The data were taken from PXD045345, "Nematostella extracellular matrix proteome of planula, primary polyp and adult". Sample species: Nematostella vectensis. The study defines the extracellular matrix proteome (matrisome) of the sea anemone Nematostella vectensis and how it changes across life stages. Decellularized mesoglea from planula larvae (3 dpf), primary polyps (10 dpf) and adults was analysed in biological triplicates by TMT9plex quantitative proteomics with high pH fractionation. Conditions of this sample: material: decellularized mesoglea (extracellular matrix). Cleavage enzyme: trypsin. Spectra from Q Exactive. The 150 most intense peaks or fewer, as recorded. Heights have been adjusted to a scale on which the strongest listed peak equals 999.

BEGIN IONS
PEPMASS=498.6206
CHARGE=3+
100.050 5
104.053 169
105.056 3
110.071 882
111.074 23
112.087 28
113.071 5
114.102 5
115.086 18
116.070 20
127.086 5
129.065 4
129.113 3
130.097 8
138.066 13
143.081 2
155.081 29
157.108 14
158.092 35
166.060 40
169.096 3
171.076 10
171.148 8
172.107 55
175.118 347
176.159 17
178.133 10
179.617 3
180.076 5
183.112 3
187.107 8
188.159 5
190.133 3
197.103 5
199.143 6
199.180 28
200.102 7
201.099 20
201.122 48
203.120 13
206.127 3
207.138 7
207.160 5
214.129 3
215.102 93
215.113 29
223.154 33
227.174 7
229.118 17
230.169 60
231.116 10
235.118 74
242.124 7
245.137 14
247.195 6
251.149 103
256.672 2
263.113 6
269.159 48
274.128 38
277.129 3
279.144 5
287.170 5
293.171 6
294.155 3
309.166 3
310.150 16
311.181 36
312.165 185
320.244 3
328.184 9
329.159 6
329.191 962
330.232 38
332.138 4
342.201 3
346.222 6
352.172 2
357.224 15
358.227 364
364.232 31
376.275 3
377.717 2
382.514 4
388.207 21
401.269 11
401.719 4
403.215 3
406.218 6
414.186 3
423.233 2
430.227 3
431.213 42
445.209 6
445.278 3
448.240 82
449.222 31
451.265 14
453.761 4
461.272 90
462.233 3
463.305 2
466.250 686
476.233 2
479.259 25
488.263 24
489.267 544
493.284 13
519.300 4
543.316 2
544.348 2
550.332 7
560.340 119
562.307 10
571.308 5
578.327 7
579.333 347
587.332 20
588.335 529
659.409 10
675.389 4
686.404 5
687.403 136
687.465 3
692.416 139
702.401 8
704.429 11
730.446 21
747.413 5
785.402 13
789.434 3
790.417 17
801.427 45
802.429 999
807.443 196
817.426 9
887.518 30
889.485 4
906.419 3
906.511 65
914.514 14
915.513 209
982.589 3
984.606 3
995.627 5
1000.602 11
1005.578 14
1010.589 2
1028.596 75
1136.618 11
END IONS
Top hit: (+229.16)-QMVVDILHPGR
Confidence: 99%
Modified residues: a TMT 6/10/11-plex tag on the N-terminus; Formula: C63[13C]4H113N18[15N]O17S; Error: +0.8 ppm; Cleavages seen: 9 of 10; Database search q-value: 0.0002; Protein match: 40S ribosomal protein S24 (NEMVEDRAFT_v1g244934, A7SFM1); Residues: 23-33; Order not fixed by the main ion series: P9-G10
Annotated peaks: b5 802.429, y3 329.191, immonium H 110.071, y4 466.250, b2 489.267, b3 588.335, b1 358.227, y1 175.118, y5 579.333, b6 915.513, y7 807.443, y3-NH3 312.165, immonium M 104.053, y6 692.416, b4 687.403, a3 560.340, internal LH 251.149, internal VD 215.102, a2 461.272, y4-H2O 448.240, b7 1028.596, internal HP 235.118, y8 906.511, whole tag 230.169, internal DI-CO 201.122, a1 330.232, y3-H2O 311.181, y1-NH3 158.092, internal LH-CO 223.154, y4-NH3 449.222, internal ILH 364.232, a6 887.518, internal PG 155.081, y2-NH3 215.113, immonium R-NH3 112.087, internal IL-CO 199.180, internal DILH 479.259, immonium H M+1 111.074, y7-NH3 790.417, internal DI 229.118, y1-H2O 157.108, y9 1005.578, internal MV-CO 203.120, b5-NH3 785.402, a7 1000.602, y10 1136.618, internal MV 231.116, a4 659.409, y5-NH3 562.307, internal VDI 328.184, internal VD-CO 187.107, internal VV-CO 171.148, internal IL 227.174, internal VV 199.143, internal MVVD 445.209, b3-NH3 571.308, internal PG-CO 127.086, y8^2+ 453.761, y8-NH3 889.485, y6-NH3 675.389, immonium R 129.113, internal DIL 342.201, immonium M M+1 105.056, y7-H2O 789.434, y2-H2O 214.129, b7-H2O 1010.589